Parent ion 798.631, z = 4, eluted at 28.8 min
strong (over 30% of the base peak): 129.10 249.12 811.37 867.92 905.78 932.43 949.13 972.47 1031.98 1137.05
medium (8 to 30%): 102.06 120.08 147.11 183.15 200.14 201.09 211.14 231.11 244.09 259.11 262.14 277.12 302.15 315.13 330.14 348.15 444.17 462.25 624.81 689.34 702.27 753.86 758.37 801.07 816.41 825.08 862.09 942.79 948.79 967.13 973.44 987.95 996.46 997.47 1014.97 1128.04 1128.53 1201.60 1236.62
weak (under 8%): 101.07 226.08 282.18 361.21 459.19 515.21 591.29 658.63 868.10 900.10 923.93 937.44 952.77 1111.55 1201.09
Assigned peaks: 101.07: immonium Q; 102.06: a1; 120.08: immonium F; 129.10: y1-H2O; 147.11: y1; 183.15: int(PI-CO); 200.14: int(AK); 201.09: int(AE); 211.14: int(PI); 226.08: int(EN-H2O); 244.09: int(EN); 249.12: a2; 259.11: b2-H2O; 262.14: y2; 277.12: b2; 282.18: int(PIA); 315.13: int(AEN); 330.14: b3-H2O; 348.15: b3; 361.21: y3; 444.17: int(AENE); 459.19: b4-H2O; 462.25: y4; 591.29: y5; 624.81: y10²⁺; 689.34: y11²⁺; 702.27: b6-H2O; 753.86: y12²⁺; 758.37: y19³⁺; 801.07: y20³⁺; 811.37: y13²⁺; 816.41: y7; 867.92: y14²⁺; 905.78: y23³⁺; 923.93: y15-NH3²⁺; 932.43: y15²⁺; 948.79: y24³⁺; 949.13: y24³⁺ M+1; 972.47: y25³⁺; 987.95: y16-NH3²⁺; 996.46: y16²⁺; 1031.98: y17²⁺; 1111.55: b10-H2O; 1128.04: y19-H2O²⁺; 1128.53: y19-NH3²⁺; 1137.05: y19²⁺; 1201.09: y20²⁺; 1236.62: y21²⁺
Sequence: EFAENEAKPIAQEIDEEERFPQETVDK (very strong, 99%)
Molecular formula: C138H211N35O52
Calculated mass: 3190.4942 Da
Explained intensity: 85%
Bond coverage: 20 of 26
Source protein: Acyl-CoA dehydrogenase (CPZ25_015210, A0A4P9CAK9)
Position in protein: 18-44
Organism: Eubacterium maltosivorans
Stretches of unproven order: E1-F2, N5-E6, P9-I10, E18-F20, P21-Q22

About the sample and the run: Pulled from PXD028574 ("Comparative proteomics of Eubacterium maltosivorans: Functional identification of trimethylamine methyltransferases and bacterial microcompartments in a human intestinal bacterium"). The biological material was derived from Eubacterium maltosivorans. Recorded for this sample: material: cells; medium: basal medium with 2.5 g/L peptone and 2.5 g/L yeast extract; time: late exponential phase. The protein sample was treated with trypsin for digestion. The mass spectrometer used was Orbitrap Exploris 480, with HCD as the fragmentation method.